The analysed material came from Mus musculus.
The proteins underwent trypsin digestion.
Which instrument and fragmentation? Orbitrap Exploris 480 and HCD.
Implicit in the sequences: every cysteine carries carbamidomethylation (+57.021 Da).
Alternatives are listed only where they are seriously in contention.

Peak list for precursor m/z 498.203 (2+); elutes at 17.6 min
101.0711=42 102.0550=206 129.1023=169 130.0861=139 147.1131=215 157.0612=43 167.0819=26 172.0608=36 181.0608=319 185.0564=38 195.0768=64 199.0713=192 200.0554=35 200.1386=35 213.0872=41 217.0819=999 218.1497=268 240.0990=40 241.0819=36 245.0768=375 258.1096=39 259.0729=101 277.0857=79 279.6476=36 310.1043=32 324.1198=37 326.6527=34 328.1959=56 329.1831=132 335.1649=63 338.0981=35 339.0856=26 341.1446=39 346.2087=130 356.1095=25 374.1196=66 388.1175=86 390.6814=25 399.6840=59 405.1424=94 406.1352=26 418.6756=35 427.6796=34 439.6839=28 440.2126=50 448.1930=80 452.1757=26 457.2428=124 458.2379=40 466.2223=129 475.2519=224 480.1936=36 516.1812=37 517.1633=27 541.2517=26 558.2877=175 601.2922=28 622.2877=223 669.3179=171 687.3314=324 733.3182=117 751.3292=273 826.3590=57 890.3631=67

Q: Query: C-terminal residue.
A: Residue: lysine (K).

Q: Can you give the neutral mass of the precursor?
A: 994.391 Da, i.e. (m/z − 1.00728) × 2.

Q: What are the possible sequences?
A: DEEM[Oxidation]EQAK
Match confidence: 0.99

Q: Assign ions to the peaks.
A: a_2 217.0819, b_2 245.0768, y_6-CH4SO 687.3314, y_6 751.3292, y_2 218.1497, y_4 475.2519, y_5 622.2877, y_1 147.1131, imm. E 102.0550, y_5-CH4SO 558.2877, y_1-H2O 129.1023, y_1-NH3 130.0861, y_3-NH3 329.1831, y_3 346.2087, y_4-H2O 457.2428, y_6-H2O 733.3182, internal-EM[Oxidation]-H2O 259.0729, internal-M[Oxidation]EQ 405.1424, internal-EM[Oxidation] 277.0857, b_3 374.1196, y_3-H2O 328.1959, imm. Q 101.0711, internal-EQ-H2O 240.0990, internal-EQ 258.1096, y_2-H2O 200.1386, b_3-H2O 356.1095

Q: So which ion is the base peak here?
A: At m/z 217.0819: a_2, corresponding to the first 2 residues (DE), charge 1+, minus CO.

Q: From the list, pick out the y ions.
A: y1, y2, y3, y4, y5 and y6.

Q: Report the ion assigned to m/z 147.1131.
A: The ion y_1 gives the peak at m/z 147.1131; it corresponds to the last residue (K), charge 1+.